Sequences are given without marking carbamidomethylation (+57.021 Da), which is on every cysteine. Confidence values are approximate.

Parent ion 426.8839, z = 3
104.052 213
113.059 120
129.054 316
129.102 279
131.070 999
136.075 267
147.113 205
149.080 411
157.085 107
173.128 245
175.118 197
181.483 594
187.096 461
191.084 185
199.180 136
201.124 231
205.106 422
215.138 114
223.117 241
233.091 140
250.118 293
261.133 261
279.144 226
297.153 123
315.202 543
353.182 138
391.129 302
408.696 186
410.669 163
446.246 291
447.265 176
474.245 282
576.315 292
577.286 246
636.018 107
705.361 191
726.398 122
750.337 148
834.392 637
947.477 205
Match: MSLIEEEGSKR
Confidence: 99%
Next best: none
Modified residues: none; Chemical formula: C52H91N15O20S; Explained intensity: 25%; Bonds covered: 6 of 10; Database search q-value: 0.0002; Protein: Glycogen phosphorylase, liver form (PYGL, P06737); Protein positions: 429-439; Protein's organism: Homo sapiens; Precursor neutral mass: 1277.630 Da; Stretches of unproven order: M1-L3, G8-K10
Fragment annotation: 834.392 is y(7) | 576.315 is y(5) | 474.245 is y(8)(2+) | 104.052 is imm. M | 947.477 is y(8) | 175.118 is y(1) | 705.361 is y(6) | 408.696 is y(7)-H2O(2+) | 191.084 is a(2) | 447.265 is y(4) | 353.182 is y(6)(2+)

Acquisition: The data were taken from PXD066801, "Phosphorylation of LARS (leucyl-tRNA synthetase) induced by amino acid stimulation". Sampled organism(s): Homo sapiens. The protease here was trypsin. Instrument of acquisition: Orbitrap Eclipse.